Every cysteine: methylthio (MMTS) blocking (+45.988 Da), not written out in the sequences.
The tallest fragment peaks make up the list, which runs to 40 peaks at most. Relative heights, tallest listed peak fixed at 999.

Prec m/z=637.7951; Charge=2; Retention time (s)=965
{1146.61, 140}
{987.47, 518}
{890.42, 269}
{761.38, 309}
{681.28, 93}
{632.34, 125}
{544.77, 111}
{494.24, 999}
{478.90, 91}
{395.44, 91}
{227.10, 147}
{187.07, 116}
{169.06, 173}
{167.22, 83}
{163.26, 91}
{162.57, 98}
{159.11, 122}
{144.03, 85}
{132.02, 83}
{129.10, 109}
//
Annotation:
  632.34 y(5)
  761.38 y(6)
  890.42 y(7)
  987.47 y(8)
  494.24 y(8)^2
  544.77 y(9)^2
  187.07 b(2)
  129.10 y(1)-H2O
  169.06 b(2)-H2O
  227.10 int. PE
Best candidate: EGTPEEEEARK
Confidence in the match: 99%
Chemical formula: C51H83N15O23; Monoisotopic mass: 1273.5786 Da; Order not shown by the fragments: E1-G2, E7-K11

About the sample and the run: The origin of the sample is Marchantia polymorpha. Peptides were generated by digestion with trypsin. Instrument: Orbitrap Exploris 480; fragmentation: HCD.